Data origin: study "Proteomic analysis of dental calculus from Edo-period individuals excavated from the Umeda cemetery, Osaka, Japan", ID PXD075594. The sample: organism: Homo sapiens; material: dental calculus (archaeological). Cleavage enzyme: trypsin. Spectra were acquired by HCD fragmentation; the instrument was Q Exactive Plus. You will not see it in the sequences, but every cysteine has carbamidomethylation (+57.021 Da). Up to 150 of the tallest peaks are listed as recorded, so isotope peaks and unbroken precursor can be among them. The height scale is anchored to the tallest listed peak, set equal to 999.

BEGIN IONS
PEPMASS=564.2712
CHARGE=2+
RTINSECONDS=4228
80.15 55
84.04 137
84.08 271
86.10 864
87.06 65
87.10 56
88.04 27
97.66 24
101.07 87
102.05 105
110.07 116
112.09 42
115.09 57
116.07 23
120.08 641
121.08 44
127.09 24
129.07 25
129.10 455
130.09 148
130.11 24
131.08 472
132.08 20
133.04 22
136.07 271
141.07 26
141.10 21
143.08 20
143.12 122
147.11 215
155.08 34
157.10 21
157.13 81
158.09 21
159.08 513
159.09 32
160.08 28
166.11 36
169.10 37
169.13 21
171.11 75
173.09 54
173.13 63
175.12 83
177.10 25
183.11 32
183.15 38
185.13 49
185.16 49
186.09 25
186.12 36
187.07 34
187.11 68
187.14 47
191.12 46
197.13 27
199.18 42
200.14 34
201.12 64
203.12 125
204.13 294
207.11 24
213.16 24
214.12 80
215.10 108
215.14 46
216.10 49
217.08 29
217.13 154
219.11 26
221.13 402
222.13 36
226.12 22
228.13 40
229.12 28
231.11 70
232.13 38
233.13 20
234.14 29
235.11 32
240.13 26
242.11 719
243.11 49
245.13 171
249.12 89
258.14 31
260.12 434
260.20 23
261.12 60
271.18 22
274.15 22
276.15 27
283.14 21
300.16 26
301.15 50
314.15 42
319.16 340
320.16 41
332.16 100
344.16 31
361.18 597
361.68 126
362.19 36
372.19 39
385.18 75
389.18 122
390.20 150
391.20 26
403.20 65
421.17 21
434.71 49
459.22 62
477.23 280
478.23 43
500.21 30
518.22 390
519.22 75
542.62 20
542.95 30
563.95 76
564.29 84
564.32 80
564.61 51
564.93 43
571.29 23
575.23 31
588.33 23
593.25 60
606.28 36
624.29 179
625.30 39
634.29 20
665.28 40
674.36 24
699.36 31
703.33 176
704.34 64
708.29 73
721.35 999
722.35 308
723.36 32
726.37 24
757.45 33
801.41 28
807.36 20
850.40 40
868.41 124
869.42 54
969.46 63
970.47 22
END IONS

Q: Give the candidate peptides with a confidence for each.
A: SATFPFSAN[+0.9840]GK (prob. 99%)

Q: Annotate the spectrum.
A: 721.35 = y7; 242.11 = b3-18; 120.08 = imm F; 361.18 = y7^2+; 159.08 = b2; 131.08 = a2; 129.10 = y1-18; 260.12 = b3; 221.13 = int(TF-28); 518.22 = int(PFSAN[+0.9840]); 319.16 = y3; 722.35 = y7 M+1; 204.13 = y2; 477.23 = y5; 84.08 = imm K-17; 147.11 = y1; 624.29 = y6; 703.33 = y7-18; 245.13 = int(FP); 217.13 = int(FP-28); 390.20 = y4; 130.09 = y1-17; 361.68 = y7^2+ M+1; 868.41 = y8; 389.18 = b4-18; 332.16 = int(PFS); 249.12 = int(TF); 519.22 = int(PFSAN[+0.9840]) M+1; 231.11 = int(TF-18); 187.11 = y2-17; 403.20 = int(PFSA); 704.34 = y7-18 M+1; 969.46 = y9; 459.22 = y5-18; 261.12 = b3 M+1; 869.42 = y8 M+1; 173.09 = int(AT); 301.15 = y3-18; 434.71 = y8^2+; 243.11 = b3-18 M+1; 121.08 = imm F M+1; 478.23 = y5 M+1; 314.15 = int(PFS-18); 320.16 = y3 M+1; 850.40 = y8-18; 625.30 = y6 M+1; 372.19 = y4-18; 232.13 = a3; 186.12 = y2-18; 222.13 = int(TF-28) M+1; 606.28 = y6-18; 187.07 = int(AN[+0.9840]); 155.08 = int(AT-18); 235.11 = int(FS); 723.36 = y7 M+2; 160.08 = b2 M+1; 141.07 = b2-18; 391.20 = y4 M+1; 207.11 = int(FS-28); 130.11 = y1-18 M+1; 970.47 = y9 M+1; 421.17 = int(FSAN[+0.9840]); 132.08 = a2 M+1

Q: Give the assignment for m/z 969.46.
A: At m/z 969.46 the ion is y9, which denotes the last 9 residues (TFPFSANGK), charge 1+.

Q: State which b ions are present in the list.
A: b2 and b3.

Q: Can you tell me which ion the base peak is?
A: At m/z 721.35: y7, corresponding to the last 7 residues (PFSANGK), charge 1+.

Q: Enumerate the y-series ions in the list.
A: y1, y2, y3, y4, y5, y6, y7, y8 and y9.